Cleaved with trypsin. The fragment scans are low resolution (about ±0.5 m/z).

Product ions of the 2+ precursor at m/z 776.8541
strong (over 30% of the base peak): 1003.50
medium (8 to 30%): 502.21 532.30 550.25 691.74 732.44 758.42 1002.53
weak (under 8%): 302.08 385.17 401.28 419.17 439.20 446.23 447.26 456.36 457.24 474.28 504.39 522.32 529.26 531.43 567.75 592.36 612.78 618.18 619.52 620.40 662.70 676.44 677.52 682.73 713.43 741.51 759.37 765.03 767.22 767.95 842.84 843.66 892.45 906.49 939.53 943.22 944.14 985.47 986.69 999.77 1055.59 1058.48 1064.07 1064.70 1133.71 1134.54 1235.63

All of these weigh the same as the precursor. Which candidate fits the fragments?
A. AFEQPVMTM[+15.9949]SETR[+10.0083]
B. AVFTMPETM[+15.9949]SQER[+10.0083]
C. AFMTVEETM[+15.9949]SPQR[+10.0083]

Best fit: B
Matched b and y ions: 2 for A, 13 for B and 4 for C.

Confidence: near certain, 99%
Fragment matches: 1003.50 [y8], 532.30 [b5-H2O], 691.74 [y11++], 758.42 [b7-H2O], 732.44 [y12-H2O++], 550.25 [b5], 502.21 [y8++], 741.51 [y12++], 1134.54 [y9], 401.28 [b4-H2O], 1235.63 [y10], 419.17 [b4], 567.75 [y9++], 522.32 [a5]